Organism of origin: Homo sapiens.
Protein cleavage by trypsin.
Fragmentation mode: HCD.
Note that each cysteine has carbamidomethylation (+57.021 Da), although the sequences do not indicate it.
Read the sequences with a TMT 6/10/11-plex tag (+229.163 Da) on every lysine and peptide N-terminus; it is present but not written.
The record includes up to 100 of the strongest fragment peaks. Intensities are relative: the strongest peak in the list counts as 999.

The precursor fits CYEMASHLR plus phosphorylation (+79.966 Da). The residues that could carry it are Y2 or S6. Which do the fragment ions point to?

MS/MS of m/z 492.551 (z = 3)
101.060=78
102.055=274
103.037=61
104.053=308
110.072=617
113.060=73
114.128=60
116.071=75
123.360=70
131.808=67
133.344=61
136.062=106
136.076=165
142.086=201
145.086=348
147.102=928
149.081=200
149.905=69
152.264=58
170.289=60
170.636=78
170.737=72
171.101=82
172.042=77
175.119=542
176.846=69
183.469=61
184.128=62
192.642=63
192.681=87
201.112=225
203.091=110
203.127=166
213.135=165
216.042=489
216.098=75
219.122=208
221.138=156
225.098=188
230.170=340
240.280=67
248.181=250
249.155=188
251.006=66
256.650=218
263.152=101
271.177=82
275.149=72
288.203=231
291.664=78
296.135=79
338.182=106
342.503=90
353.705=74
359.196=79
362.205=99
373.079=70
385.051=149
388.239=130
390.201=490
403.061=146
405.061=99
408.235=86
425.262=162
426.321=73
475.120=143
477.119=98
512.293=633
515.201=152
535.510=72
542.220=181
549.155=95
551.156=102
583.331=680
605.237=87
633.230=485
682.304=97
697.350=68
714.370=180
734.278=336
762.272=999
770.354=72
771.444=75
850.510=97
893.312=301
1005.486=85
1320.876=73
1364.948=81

The fragment evidence, y4 at 512.293, y5 at 583.331 and b3 at 762.272, agrees with Y2 but not with S6. It is on Y2, making the peptide CY[Phospho]EMASHLR.

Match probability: 0.99
Annotation:
m/z 102.055: immonium E
m/z 104.053: immonium M
m/z 110.072: immonium H
m/z 136.076: immonium Y
m/z 175.119: y1
m/z 213.135: y3^2+
m/z 216.042: immonium Y(ph)
m/z 225.098: int(SH)
m/z 230.170: whole tag
m/z 256.650: y4^2+
m/z 271.177: y2-17
m/z 288.203: y2
m/z 296.135: int(ASH)
m/z 338.182: int(SHL)
m/z 362.205: a1
m/z 373.079: int(Y[Phospho]E)
m/z 390.201: b1
m/z 408.235: y3-17
m/z 425.262: y3
m/z 512.293: y4
m/z 583.331: y5
m/z 605.237: a2
m/z 633.230: b2
m/z 697.350: y6-17
m/z 714.370: y6
m/z 734.278: a3
m/z 762.272: b3
m/z 893.312: b4